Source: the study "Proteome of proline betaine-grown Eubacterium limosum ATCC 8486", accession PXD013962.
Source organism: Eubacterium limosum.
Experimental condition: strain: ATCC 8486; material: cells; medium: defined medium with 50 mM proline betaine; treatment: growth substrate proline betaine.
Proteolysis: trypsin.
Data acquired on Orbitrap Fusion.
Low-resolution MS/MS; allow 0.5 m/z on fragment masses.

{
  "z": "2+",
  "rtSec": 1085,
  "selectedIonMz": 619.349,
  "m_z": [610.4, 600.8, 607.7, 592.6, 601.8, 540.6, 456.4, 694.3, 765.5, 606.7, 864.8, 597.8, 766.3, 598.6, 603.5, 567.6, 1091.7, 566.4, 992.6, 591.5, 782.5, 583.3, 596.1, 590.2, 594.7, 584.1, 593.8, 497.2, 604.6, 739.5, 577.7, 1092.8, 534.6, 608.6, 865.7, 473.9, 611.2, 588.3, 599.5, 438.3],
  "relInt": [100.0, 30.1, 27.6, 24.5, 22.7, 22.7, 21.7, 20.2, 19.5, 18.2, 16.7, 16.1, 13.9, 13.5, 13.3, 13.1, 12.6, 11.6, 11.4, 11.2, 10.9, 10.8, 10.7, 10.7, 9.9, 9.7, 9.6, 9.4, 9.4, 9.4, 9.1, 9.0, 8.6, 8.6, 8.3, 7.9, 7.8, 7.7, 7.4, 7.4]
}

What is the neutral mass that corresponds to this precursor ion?
1236.683 Da, where the mass equals 2 times (m/z − 1.00728).

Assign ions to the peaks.
456.4: y4 | 765.5: y7 +AHT | 540.6: y11^2 | 782.5: b9 | 1091.7: b12 +PIV | 438.3: y4-H2O | 992.6: y10 or b11 | 610.4: parent-H2O^2 | 1092.8: b12+i

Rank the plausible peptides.
ASSGAVAHTPIVK
Probability: 99%

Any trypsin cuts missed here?
Missed cleavages: none.

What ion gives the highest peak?
That's parent-H2O^2 at m/z 610.4, in other words the whole peptide after loss of water.